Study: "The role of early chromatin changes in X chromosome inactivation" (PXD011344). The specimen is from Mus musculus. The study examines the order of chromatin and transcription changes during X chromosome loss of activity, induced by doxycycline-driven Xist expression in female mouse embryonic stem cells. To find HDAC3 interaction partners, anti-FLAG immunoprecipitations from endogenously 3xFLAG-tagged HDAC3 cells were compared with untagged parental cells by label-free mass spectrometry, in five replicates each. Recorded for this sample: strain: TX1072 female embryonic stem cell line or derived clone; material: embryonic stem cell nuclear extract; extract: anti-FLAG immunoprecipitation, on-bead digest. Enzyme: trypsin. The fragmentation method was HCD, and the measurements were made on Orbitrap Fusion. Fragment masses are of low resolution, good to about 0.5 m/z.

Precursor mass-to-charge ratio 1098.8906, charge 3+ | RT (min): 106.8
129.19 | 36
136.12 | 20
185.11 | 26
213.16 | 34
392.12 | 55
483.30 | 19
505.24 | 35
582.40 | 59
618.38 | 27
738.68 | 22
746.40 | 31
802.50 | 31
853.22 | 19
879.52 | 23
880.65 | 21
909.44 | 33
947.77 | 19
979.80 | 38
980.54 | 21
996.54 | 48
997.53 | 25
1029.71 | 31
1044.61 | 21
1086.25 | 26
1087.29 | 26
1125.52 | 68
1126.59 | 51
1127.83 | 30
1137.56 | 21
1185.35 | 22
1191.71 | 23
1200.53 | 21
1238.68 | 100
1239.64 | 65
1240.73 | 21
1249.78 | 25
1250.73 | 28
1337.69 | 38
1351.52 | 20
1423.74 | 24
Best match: LVAAKVPSGGQELTSEFNEVLESYQLLCNR, very high, 99%
Mods: none
Precursor mass error: -3.1 ppm
Bonds covered: 14 of 29
From protein: Utrophin (Utrn, E9Q6R7)
Organism: Mus musculus
Precursor neutral mass: 3293.650 Da
Order taken from the database: L1-V2, A3-K5, P7-E12, T14-E19, C28-R30
Ion assignments:
136.12,immonium Y
185.11,a2
213.16,b2
392.12,y3
483.30,b5
505.24,y4
582.40,b6
618.38,y5
746.40,y6
909.44,y7
979.80,b19(2+)
980.54,a11
996.54,y8
997.53,y8+i
1125.52,y9
1126.59,y9+i
1137.56,b12
1238.68,y10
1239.64,y10+i
1250.73,b13
1337.69,y11